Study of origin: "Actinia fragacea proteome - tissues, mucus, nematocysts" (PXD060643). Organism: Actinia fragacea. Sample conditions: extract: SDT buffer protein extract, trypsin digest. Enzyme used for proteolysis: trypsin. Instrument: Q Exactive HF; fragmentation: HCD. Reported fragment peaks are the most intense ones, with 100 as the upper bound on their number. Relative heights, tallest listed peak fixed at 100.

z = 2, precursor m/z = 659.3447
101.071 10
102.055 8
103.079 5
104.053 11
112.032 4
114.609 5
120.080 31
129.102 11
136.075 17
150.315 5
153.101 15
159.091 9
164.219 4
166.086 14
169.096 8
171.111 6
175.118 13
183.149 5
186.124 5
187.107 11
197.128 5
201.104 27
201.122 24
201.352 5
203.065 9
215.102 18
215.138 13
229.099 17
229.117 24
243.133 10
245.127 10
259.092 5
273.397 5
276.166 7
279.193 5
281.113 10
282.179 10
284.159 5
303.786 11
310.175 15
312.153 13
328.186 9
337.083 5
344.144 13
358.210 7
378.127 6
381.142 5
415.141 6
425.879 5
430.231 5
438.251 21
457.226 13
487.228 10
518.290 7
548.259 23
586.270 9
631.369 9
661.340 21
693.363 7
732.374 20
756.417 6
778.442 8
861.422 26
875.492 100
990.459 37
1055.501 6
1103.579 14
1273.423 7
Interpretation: VDPMPFLLETR, probability 0.99
Modifications: none
Precursor error: -3.8 ppm
Share of listed intensity explained: 33%
Bond coverage: 8 of 10
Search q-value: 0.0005
Cleavage: one end was not made by the enzyme
Stretches of unproven order: V1-D2, L8-E9
Ions assigned: {"175.118": "y1", "276.166": "y2", "518.290": "y4", "631.369": "y5", "778.442": "y6", "875.492": "y7", "438.251": "y7^2", "1103.579": "y9", "215.102": "b2", "312.153": "b3", "187.107": "a2", "284.159": "a3", "358.210": "PFL internal", "102.055": "imm E", "104.053": "imm M", "120.080": "imm F"}